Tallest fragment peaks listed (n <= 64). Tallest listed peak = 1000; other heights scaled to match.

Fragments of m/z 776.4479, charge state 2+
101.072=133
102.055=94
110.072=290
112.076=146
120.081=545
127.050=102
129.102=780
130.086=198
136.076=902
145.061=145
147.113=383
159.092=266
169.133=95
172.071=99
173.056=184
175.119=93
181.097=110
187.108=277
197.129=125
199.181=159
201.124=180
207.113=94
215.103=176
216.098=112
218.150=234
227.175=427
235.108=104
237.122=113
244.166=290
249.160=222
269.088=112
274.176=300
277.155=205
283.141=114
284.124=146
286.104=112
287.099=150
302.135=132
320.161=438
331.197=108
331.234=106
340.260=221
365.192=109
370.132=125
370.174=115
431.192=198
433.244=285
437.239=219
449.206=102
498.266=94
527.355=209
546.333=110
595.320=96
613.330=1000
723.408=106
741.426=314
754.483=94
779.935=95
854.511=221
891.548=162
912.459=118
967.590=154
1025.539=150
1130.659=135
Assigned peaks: y_1-H2O 129.10, imm F 120.08, y_1 147.11, imm H 110.07, int. VSFV 433.24, a_2 187.11, y_2 218.15, y_5 527.36, y_1-NH3 130.09, b_4-H2O 431.19, y_2-NH3 201.12, b_2 215.10, y_8 891.55, b_9 1025.54, b_3-H2O 284.12, b_3 302.14, b_8 912.46, int. IHN 365.19, y_3 331.23, b_4 449.21, y_7 754.48
Possible identities: {"DVSFVIHNLPVIAK": "99%"}
PTMs: none | Precursor error: -0.5 ppm | Intensity explained: 36% | Neutral mass: 1550.881 Da | Order taken from the database: D1-V2, V5-I6, P10-V11

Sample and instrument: The sample comes from Drosophila melanogaster. Peptides were generated by digestion with trypsin. Which instrument and fragmentation? Q Exactive and HCD.